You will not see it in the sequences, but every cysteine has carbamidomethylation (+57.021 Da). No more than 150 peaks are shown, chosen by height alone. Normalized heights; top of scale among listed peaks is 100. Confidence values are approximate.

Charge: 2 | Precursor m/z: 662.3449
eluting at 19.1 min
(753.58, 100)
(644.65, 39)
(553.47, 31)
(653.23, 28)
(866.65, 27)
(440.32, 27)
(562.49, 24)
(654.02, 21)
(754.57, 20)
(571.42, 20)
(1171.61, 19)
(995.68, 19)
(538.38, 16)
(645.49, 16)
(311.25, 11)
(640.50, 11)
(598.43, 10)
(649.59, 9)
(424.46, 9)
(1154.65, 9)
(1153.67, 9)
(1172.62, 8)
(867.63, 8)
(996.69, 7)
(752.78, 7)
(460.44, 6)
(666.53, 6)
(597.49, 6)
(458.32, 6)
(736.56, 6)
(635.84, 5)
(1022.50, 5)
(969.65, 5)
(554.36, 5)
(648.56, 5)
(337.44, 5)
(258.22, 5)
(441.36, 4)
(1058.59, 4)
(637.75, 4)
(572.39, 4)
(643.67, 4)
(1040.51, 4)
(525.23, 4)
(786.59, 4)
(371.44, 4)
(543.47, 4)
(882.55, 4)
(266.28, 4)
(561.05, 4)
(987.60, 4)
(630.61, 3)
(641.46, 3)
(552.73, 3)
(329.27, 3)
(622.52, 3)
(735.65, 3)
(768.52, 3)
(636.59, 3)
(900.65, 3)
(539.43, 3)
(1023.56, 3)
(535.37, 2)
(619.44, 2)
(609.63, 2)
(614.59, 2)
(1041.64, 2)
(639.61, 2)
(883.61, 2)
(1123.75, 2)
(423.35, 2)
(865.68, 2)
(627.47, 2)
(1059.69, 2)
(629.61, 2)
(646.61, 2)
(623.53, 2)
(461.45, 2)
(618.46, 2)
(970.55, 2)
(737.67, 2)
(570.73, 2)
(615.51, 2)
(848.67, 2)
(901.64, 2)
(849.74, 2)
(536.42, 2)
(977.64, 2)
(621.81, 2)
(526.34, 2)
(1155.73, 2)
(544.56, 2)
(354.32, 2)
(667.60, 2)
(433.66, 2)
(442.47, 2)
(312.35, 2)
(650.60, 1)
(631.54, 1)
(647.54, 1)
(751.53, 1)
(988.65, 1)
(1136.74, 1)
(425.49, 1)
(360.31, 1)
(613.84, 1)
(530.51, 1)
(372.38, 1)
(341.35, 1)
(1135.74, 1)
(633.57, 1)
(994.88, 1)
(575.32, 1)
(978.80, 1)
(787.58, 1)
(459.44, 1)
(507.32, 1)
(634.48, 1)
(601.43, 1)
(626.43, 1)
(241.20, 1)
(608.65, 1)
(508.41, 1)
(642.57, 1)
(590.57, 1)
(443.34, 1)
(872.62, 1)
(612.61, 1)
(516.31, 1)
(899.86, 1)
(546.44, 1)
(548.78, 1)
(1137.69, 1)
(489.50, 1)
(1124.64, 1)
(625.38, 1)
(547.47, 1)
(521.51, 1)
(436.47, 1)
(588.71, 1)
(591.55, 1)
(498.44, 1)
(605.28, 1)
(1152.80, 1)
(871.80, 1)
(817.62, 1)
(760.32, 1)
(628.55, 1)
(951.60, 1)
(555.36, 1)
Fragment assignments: 266.28 [y2 +IK[Label:13C(6)]]; 337.44 [y3 +A]; 424.46 [y4 +S]; 538.38 [y5 +N]; 666.53 [y6 +Q]; 753.58 [y7 +S]; 866.65 [y8 +L]; 995.68 [y9 +E]; 1123.75 [y10 +Q]; 562.49 [y10++]; 329.27 [b3 +EAQ]; 458.32 [b4 +E]; 571.42 [b5 +L]; 786.59 [b7 +SQ]; 900.65 [b8 +N]; 987.60 [b9 +S]; 1058.59 [b10 +A]; 1171.61 [b11 +I]; 648.56 [y6-H2O]; 649.59 [y6-NH3]; 736.56 [y7-NH3]; 311.25 [b3-H2O]; 440.32 [b4-H2O]; 640.50 [b6-H2O]; 768.52 [b7-H2O]; 882.55 [b8-H2O]; 969.65 [b9-H2O]; 1040.51 [b10-H2O]; 1153.67 [b11-H2O]; 1154.65 [b11-NH3]; 543.47 [a5]; 553.47 [b5-H2O or y10-H2O++]; 653.23 [precursor-H2O++]; 425.49 [y4 13C]; 459.44 [b4 13C]; 539.43 [y5 13C]; 572.39 [b5 13C]; 650.60 [y6-NH3 13C]; 667.60 [y6 13C]; 737.67 [y7-NH3 13C]; 754.57 [y7 13C]; 787.58 [b7 13C]; 867.63 [y8 13C]; 901.64 [b8 13C]; 988.65 [b9 13C]; 996.69 [y9 13C]; 1059.69 [b10 13C]; 1124.64 [y10 13C]; 1155.73 [b11-NH3 13C]; 1172.62 [b11 13C]
Best hit: EAQELSQNSAIK[Label:13C(6)] [confident, 99%]
Molecular formula: C48[13C]6H92N16O22
Calculated monoisotopic mass: 1322.6773 Da
Bonds covered: 10 of 11
Protein match: Nucleolar RNA helicase 2 (DDX21, Q9NR30)
Location: 450-461
Measured neutral mass: 1322.675 Da
Order not fixed by the main ion series: E1-A2

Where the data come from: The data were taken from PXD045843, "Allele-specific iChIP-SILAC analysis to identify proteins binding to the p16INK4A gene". The origin of the sample is Homo sapiens. Conditions of this sample: strain: HCT116; material: cells; treatment: anti-FLAG immunoprecipitation (iChIP of p16INK4A locus). Digestion enzyme: trypsin. Spectra were acquired by CID fragmentation; the instrument was LTQ Orbitrap Velos. Fragments were measured at unit resolution, so match them within 0.5 m/z.